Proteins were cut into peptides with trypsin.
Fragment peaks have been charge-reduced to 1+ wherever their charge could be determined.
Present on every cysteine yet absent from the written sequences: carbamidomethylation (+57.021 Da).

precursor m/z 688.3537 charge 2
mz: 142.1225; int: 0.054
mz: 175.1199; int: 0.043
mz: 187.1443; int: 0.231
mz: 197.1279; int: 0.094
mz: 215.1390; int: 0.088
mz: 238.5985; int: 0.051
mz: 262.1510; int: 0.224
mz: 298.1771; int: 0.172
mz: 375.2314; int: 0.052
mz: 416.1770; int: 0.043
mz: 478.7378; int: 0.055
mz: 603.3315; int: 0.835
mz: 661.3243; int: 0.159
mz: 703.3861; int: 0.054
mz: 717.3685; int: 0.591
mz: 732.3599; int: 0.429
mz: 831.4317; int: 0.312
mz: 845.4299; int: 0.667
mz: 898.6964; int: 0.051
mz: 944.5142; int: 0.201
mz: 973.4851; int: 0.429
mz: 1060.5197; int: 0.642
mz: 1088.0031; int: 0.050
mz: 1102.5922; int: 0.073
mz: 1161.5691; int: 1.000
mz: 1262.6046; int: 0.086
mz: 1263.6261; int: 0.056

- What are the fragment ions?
  175.12	y1
262.15	y2
375.23	y3
603.33	y5
717.37	y6
845.43	y7
973.49	y8
1060.52	y9
1161.57	y10
1262.60	y11
215.14	b2
478.74	y8-NH3++
197.13	b2-H2O
298.18	b3-H2O
187.14	a2

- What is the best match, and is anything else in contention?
  1. ITTSQQNPMLSR 99%

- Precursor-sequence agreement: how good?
  Calc. m/z 688.3536, error +0.2 ppm.

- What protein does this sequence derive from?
  SFRICE_015684 (SFRICE_015684, A0A2H1VFH3, Spodoptera frugiperda), residues 1266 to 1277 (shared; other genes: 4).

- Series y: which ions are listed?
  y1, y2, y3, y5, y6, y7, y8, y9, y10 and y11.

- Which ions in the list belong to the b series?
  b2.